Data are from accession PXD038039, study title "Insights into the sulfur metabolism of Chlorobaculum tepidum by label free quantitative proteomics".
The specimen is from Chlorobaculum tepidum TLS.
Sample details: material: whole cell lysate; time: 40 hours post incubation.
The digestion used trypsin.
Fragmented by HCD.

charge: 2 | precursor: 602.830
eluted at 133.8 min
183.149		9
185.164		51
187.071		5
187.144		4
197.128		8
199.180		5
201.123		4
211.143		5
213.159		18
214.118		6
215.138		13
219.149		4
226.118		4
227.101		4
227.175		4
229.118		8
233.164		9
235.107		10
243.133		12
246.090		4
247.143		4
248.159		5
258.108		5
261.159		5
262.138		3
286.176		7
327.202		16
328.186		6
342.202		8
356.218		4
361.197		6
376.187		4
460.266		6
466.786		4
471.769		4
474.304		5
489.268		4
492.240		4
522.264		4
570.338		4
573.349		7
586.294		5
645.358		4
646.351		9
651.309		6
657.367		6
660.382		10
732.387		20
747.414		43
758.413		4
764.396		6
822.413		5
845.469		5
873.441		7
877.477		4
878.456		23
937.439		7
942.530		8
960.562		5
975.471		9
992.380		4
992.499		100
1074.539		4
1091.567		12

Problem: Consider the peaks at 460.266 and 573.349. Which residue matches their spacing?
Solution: The gap comes to 113.083. The residue that fits is leucine or isoleucine (L/I), residue mass 113.084.

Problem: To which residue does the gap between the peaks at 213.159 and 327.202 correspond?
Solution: Subtraction gives 114.043, which matches the residue mass of asparagine (N) (114.043).

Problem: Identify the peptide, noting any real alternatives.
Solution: IVNMSSLVWR
Estimated confidence: 0.99

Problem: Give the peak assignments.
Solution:
ion	m/z
a2	185.164
internal SL	201.123
b2	213.159
internal VN	214.118
internal NM	246.090
b3	327.202
y2	361.197
y3	460.266
y4	573.349
y5	660.382
y6	747.414
y7	878.456
y8-NH3	975.471
y8	992.499
y9-NH3	1074.539
y9	1091.567
Likely interfering peptide: DFPLSVEELR, 2+, precursor 602.81. Ions: y5 645.358, y6 732.387, y7 845.469, y8 942.530